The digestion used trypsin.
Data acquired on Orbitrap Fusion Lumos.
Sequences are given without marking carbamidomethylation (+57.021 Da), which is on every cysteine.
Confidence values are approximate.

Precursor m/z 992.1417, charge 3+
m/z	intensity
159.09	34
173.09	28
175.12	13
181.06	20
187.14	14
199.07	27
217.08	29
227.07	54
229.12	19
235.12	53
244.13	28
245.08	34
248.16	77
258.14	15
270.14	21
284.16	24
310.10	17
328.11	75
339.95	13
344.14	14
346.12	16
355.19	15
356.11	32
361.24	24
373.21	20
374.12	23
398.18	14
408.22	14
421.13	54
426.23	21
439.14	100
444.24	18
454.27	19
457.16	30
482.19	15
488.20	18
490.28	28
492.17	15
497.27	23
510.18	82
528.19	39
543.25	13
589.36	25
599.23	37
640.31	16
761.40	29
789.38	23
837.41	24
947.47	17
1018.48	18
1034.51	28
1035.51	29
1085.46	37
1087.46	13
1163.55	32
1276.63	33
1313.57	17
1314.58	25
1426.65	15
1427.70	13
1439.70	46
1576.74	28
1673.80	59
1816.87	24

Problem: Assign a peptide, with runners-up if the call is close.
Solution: EDETAAVSTIAAAAPHYLESWGDVEITK
Confidence in the match: 0.99

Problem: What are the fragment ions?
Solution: 159.09 is imm(W); 173.09 is int TA; 217.08 is a2; 227.07 is b2-18; 229.12 is int VE; 235.12 is int PH; 244.13 is int TAA; 245.08 is b2; 248.16 is y2; 258.14 is int AVS; 344.14 is int DVE; 346.12 is a3; 356.11 is b3-18; 361.24 is y3; 373.21 is int STIA; 374.12 is b3; 398.18 is int PHY; 457.16 is b4-18; 490.28 is y4; 528.19 is b5-18; 543.25 is int HYLE; 589.36 is y5; 599.23 is b6-18; 640.31 is int PHYLE; 761.40 is y7; 837.41 is y14^2; 947.47 is y8; 1034.51 is y9; 1035.51 is y9 iso1; 1163.55 is y10; 1276.63 is y11; 1439.70 is y12; 1576.74 is y13; 1673.80 is y14

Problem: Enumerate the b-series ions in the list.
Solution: b2 and b3.

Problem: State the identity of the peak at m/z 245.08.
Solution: Ion: b2. m/z: 245.08. Corresponds to the first 2 residues (ED), charge 1+.